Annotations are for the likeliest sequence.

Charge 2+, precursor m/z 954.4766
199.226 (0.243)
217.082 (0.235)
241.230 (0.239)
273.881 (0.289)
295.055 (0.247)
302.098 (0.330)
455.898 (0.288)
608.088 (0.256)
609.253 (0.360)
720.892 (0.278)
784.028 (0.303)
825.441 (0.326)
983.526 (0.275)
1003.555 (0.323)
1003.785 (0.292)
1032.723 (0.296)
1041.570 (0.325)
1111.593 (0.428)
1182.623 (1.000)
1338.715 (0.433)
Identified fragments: 302.098 DEG internal; 609.253 b6-H2O; 983.526 y8; 1111.593 y9; 1182.623 y10; 1338.715 y12
First choice: [-17.0265]-QLTDEGVAQLFVQYGTR
Estimated confidence: probable, 90%
Mods: cyclisation to pyroglutamate on the N-terminus
Chemical formula: C85H130N22O28
Mass error: -2.0 ppm
Matched intensity: 42%
Backbone bonds with an ion: 4 of 16
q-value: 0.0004
Source protein: Peptide chain release factor 3 (prfC, Q8KE72)
Position in protein: 415-431
Taxon: Chlorobaculum tepidum
Observed mass: 1906.939 Da
Residues whose order the peaks leave open: Q1-E5, G6-V7, L10-R17

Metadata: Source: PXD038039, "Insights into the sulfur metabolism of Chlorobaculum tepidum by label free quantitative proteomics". The sample analysed here came from Chlorobaculum tepidum TLS. Protein cleavage by trypsin. Ion dissociation was performed by HCD.